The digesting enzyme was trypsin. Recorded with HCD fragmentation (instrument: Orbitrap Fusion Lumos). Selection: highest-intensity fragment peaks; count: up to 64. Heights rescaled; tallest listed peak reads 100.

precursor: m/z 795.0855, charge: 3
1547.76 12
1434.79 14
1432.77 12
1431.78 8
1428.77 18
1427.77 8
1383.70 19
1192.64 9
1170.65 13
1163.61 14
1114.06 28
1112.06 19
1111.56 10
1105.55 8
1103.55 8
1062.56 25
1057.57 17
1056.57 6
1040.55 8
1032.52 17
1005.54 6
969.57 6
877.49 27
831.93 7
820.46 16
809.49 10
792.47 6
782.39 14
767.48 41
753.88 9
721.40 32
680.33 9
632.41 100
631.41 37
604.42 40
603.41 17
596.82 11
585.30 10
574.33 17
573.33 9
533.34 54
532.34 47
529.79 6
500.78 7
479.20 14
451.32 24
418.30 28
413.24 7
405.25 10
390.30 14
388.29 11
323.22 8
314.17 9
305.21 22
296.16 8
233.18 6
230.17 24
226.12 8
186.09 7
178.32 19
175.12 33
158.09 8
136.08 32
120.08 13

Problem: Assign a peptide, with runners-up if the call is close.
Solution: [TMTpro]-RYNVYGYTGQGVFSNVVR
Estimated confidence: very high, 99%

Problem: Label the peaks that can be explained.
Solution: {"imm. F": 120.08, "imm. Y": 136.08, "y1-NH3": 158.09, "y1": 175.12, "intact tag": 305.21, "b5 2+": 500.78, "y5": 574.33, "y6": 721.40, "b10 2+": 753.88, "b11 2+": 782.39, "y7": 820.46, "b12 2+": 831.93, "y8": 877.49, "y9": 1005.54, "b6-NH3": 1040.55, "b6": 1057.57, "y10": 1062.56, "y11": 1163.61, "y13": 1383.70}

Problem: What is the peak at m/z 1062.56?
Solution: m/z: 1062.56 | Ion: y10 | Description: the last 10 residues (GQGVFSNVVR), charge 1+

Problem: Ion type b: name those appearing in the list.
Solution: b5, b6, b10, b11 and b12.

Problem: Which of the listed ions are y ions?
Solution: y1, y5, y6, y7, y8, y9, y10, y11 and y13.

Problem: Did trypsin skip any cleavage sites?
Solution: 1 skipped, after R1.